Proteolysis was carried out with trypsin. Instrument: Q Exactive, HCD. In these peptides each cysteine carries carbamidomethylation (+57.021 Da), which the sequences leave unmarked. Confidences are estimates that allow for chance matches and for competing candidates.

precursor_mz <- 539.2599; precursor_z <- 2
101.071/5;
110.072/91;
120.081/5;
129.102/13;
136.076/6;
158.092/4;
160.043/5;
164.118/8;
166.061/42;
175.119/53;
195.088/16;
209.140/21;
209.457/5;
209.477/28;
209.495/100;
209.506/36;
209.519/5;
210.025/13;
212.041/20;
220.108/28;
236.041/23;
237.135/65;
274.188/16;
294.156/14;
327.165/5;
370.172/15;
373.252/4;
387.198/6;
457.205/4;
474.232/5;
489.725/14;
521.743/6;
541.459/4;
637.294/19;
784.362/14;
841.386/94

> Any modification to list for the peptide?
No modifications to list.

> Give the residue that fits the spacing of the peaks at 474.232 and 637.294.
Observed 163.062, residue mass 163.063, matched to tyrosine (Y).

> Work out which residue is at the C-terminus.
Arginine, written R.

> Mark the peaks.
175.119: y1; 387.198: y3; 474.232: y4; 637.294: y5; 784.362: y6; 841.386: y7; 489.725: y8^2; 237.135: b2; 294.156: b3; 158.092: y1-NH3; 370.172: y3-NH3; 457.205: y4-NH3; 209.140: a2; 195.088: internal-HG; 110.072: imm H; 120.081: imm F; 136.076: imm Y

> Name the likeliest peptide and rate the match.
VHGFYSPDR
Chance of being right: 99%
Next best: none found

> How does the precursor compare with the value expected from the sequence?
Error +1.2 ppm vs. calculated m/z 539.2592.

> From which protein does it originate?
ATP synthase subunit f, mitochondrial (BOX15_Mlig013949g2, A0A267FE45), residues 25 to 33 (shared; other genes: 1).

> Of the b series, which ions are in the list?
b2 and b3.

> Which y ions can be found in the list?
y1, y3, y4, y5, y6, y7 and y8.